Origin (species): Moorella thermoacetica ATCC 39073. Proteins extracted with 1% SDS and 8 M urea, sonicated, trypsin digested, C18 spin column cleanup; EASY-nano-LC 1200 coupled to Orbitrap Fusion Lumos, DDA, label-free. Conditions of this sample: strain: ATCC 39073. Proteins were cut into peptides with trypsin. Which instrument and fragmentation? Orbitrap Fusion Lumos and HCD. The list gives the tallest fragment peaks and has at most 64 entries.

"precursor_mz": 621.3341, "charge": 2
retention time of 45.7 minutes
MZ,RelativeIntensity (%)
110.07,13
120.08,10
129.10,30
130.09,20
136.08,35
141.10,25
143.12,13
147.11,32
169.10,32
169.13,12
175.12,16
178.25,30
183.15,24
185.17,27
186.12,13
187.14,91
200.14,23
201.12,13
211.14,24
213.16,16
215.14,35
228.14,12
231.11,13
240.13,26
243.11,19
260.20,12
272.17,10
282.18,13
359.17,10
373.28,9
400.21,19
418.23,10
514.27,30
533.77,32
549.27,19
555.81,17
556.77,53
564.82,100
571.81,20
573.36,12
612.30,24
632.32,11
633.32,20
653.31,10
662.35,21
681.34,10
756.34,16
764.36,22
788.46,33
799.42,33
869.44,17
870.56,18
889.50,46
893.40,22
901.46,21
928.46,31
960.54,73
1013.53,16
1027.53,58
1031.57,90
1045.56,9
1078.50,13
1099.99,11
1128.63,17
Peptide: TIVEHLMAAEK
Estimated confidence: confident
Mods: none | Calculated mass: 1240.6486 Da | Precursor mass error: +4.1 ppm | Explained intensity: 27% | Bonds covered: 7 of 10 | Source protein: SirA-like protein (Moth_0124, Q2RM76) | Residues: 179-189 | Neutral mass: 1240.654 Da | Peptide ends: one end was not made by the enzyme | Order taken from the database: T1-I2, A8-E10
What each peak is: {"Imm-H": 110.07, "y(1)-H2O": 129.10, "y(1)-NH3": 130.09, "y(1)": 147.11, "a(2)": 187.14, "b(2)": 215.14, "y(7)²⁺": 400.21, "y(4)": 418.23, "y(9)²⁺": 514.27, "y(5)": 549.27, "y(6)": 662.35, "y(7)": 799.42, "y(8)": 928.46, "y(9)": 1027.53}